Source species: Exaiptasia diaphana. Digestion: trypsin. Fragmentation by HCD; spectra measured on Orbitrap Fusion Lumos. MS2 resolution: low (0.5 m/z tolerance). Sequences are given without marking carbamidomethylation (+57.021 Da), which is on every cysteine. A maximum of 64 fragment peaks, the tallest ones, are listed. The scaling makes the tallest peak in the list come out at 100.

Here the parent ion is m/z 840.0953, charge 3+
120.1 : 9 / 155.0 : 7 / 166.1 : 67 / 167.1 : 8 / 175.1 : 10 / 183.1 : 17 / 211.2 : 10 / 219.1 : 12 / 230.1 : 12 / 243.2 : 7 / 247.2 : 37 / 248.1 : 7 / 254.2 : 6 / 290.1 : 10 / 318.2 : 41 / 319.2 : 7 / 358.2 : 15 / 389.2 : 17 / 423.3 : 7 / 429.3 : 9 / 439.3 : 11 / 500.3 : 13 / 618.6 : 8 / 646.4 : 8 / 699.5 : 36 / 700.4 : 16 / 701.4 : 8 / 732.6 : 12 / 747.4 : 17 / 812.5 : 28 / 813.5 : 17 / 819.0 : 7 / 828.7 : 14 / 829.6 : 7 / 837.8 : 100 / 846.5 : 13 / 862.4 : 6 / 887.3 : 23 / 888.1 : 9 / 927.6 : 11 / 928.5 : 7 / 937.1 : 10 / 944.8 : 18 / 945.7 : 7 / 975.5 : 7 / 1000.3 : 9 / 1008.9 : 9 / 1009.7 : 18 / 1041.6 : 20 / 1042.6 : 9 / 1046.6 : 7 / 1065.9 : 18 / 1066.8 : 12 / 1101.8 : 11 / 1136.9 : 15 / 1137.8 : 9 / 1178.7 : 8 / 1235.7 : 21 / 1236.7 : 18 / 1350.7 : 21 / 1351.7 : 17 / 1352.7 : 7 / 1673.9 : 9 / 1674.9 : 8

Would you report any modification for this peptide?
Yes, it has oxidation on M2.

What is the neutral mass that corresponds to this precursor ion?
2517.264 Da, the result of (m/z minus 1.00728) times 3.

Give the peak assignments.
y(1) (175.1) | a(2) (219.1) | b(2) (247.2) | a(3) (290.1) | b(3) (318.2) | b(4) (389.2) | b(8)++ (423.3) | y(10)++ (618.6) | y(5) (699.5) | y(5) isotope (700.4) | y(12)++ (732.6) | y(6) (812.5) | y(6) isotope (813.5) | y(14)-H2O++ (828.7) | y(14)++ (837.8) | y(15)++ (887.3) | y(7) (927.6) | y(7) isotope (928.5) | y(16)++ (944.8) | y(17)++ (1008.9) | y(8) (1041.6) | y(8) isotope (1042.6) | y(18)++ (1065.9) | y(20)++ (1136.9) | y(9) (1178.7) | y(10) (1235.7) | y(10) isotope (1236.7) | y(11) (1350.7) | y(11) isotope (1351.7) | y(14) (1673.9) | y(14) isotope (1674.9)

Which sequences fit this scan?
VM(+15.99)AALEDVPLIDGHNDLPWQLR, near certain, 99%

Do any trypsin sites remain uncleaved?
No, none.